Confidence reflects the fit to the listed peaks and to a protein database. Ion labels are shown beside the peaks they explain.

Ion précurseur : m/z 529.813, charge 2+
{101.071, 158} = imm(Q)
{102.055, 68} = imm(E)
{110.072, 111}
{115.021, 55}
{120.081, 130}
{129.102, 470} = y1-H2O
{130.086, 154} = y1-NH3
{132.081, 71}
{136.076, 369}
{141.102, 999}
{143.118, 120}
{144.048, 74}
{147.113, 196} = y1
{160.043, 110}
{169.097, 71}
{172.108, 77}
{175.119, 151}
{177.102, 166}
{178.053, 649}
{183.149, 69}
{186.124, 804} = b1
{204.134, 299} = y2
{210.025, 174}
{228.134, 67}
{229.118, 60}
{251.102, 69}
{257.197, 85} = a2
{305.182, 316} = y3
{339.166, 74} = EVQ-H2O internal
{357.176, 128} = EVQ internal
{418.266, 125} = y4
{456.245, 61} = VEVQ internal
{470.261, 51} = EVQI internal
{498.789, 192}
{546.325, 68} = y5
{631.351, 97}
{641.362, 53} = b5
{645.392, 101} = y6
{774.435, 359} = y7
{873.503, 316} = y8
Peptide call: [Carbamidomethyl]-KVEVQITGK
Assignment confidence: more likely than not, 75%
Other contenders: K[Carbamidomethyl]VEVQITGK (less likely, 10%)
Too few site-determining ions to place the modification firmly.

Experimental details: Material from Macrostomum lignano was analysed. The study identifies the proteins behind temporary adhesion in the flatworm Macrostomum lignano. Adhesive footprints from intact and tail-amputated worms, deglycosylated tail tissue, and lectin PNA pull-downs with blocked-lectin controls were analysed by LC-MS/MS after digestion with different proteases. The sample: strain: DV1; material: adhesive footprints. The protease here was trypsin. MS2 spectra: HCD, acquired on Q Exactive.